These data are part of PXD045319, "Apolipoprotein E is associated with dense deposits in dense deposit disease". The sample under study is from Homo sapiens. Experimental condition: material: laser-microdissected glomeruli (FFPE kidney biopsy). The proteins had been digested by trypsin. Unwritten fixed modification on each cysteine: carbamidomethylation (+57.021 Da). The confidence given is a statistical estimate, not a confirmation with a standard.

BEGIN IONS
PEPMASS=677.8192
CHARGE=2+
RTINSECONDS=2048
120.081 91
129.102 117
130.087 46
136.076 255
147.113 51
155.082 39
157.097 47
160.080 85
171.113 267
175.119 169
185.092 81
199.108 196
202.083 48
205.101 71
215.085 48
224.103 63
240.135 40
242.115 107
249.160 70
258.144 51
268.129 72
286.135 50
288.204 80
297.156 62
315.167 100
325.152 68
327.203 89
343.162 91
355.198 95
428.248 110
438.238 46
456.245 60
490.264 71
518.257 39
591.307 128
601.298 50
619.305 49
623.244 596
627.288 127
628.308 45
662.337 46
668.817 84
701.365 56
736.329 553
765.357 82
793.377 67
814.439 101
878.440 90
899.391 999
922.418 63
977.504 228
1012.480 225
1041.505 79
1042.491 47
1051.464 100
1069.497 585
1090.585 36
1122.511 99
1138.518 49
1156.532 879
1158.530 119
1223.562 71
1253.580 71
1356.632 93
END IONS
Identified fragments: none
Top candidate: no peptide assigned